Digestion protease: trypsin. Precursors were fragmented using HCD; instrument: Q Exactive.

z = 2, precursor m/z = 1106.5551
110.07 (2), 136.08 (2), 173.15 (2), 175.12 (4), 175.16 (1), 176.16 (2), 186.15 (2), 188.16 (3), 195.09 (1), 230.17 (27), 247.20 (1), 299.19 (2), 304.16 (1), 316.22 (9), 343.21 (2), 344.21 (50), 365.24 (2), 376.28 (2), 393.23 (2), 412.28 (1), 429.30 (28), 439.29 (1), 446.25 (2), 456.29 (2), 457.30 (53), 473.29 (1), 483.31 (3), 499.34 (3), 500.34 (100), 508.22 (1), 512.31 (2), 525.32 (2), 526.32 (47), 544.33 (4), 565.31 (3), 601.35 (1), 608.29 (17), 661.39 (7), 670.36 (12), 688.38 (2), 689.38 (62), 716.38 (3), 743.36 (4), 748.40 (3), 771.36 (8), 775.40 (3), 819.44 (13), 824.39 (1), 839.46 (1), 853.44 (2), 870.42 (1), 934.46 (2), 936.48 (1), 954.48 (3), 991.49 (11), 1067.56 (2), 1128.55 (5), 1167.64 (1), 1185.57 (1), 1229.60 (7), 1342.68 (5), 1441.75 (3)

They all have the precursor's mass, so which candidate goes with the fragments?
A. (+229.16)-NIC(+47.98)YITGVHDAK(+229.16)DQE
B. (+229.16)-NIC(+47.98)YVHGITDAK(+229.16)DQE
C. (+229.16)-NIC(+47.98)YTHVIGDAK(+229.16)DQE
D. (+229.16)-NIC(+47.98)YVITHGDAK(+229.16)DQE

(+229.16)-NIC(+47.98)YVITHGDAK(+229.16)DQE, labeled D.

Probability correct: 0.90
Ion assignments:
* 110.07 = immonium H
* 136.08 = immonium Y
* 230.17 = tag ion
* 316.22 = a1
* 344.21 = b1
* 429.30 = a2
* 439.29 = b2-H2O
* 457.30 = b2
* 544.33 = internal-DAK(+229.16)
* 601.35 = internal-K(+229.16)DQ
* 608.29 = b3
* 743.36 = a4
* 748.40 = y4
* 771.36 = b4
* 819.44 = y5
* 870.42 = b5
* 934.46 = y6
* 991.49 = y7
* 1128.55 = y8
* 1229.60 = y9
* 1342.68 = y10
* 1441.75 = y11